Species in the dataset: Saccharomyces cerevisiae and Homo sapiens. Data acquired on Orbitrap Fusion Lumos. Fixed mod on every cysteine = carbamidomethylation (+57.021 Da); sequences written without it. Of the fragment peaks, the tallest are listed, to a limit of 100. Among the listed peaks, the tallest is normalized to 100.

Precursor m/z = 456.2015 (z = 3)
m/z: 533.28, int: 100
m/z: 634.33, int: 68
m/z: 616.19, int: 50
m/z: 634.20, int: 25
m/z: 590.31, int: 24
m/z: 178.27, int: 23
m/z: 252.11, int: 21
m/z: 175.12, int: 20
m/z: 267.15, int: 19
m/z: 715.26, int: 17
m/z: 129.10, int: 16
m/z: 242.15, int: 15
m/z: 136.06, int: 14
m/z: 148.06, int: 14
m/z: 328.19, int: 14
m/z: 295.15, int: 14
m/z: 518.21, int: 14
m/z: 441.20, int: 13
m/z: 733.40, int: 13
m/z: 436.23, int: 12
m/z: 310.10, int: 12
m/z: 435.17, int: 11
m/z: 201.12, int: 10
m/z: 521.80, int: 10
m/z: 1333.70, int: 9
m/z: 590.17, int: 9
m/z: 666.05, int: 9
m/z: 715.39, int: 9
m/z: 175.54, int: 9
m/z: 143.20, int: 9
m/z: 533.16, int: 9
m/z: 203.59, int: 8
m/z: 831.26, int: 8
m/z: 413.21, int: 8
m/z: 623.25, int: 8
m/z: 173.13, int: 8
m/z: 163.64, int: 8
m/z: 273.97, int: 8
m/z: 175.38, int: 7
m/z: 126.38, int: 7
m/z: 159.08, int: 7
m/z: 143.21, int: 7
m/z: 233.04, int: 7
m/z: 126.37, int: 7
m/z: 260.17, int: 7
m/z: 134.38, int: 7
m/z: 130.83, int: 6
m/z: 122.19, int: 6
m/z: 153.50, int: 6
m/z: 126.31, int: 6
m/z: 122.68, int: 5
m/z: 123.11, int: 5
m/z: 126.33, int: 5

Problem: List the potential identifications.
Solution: HNS[Phospho]NTVTPNFR [firm]

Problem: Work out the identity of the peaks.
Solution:
173.13: internal TV-CO
175.12: y1
201.12: internal TV
252.11: b2
267.15: y4++
435.17: b4-H3PO4
436.23: y3
533.16: b4
533.28: y4
616.19: b5-H2O
634.20: b5
634.33: y5
715.26: b6-H2O
715.39: y6-H2O
733.40: y6

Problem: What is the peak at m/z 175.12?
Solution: For m/z 175.12, the assignment is y1: the last residue (R), charge 1+.

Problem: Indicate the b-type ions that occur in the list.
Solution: b2, b4 and b5.

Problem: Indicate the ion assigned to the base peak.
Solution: At m/z 533.28 the ion is y4, which denotes the last 4 residues (PNFR), charge 1+.